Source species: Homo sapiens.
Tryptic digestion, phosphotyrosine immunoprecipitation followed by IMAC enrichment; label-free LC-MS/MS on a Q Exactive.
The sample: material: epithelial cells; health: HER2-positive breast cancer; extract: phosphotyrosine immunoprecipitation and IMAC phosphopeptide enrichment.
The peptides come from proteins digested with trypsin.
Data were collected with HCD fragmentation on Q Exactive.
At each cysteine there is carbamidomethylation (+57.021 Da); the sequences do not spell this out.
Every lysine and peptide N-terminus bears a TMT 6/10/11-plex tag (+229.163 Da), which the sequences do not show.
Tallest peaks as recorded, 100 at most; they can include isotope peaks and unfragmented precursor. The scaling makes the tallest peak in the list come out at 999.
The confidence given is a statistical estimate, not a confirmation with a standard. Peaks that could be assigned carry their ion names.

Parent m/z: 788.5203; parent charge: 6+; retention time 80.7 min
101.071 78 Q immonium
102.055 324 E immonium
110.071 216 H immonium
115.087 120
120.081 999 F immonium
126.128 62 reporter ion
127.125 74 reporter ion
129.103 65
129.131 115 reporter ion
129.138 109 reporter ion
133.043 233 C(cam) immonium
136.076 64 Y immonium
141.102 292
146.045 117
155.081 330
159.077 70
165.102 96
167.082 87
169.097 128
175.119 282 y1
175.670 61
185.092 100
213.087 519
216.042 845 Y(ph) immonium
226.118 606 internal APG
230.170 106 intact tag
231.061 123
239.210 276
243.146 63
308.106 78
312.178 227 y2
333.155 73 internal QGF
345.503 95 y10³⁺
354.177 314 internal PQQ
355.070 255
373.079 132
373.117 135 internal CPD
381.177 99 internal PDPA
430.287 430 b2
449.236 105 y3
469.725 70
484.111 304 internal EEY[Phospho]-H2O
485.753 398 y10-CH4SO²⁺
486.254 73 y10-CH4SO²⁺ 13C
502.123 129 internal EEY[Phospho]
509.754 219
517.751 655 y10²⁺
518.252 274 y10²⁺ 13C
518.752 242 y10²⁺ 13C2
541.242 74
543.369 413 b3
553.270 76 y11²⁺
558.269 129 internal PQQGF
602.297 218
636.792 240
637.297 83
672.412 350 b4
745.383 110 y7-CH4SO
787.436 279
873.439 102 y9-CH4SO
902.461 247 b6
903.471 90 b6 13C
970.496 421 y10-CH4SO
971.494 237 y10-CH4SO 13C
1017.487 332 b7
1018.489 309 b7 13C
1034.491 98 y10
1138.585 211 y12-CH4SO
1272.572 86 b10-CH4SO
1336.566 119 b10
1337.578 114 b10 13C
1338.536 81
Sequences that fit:
- SLLEDDDM[Oxidation]GDLVDAEEY[Phospho]LVPQQGFFCPDPAPGAGGM[Oxidation]VHHR, 0.85
Calculated monoisotopic mass: 4725.0702 Da | Error: +1.7 ppm | Share of listed intensity explained: 73% | Backbone bonds with an ion: 11 of 39 | Source protein: Receptor tyrosine-protein kinase erbB-2 (ERBB2, P04626) | Location: 1007-1046 | Protein's organism: Homo sapiens | Observed mass: 4725.078 Da | Residues the ladder does not order: S1-L2, M8-D10, L11-P29, P31-V37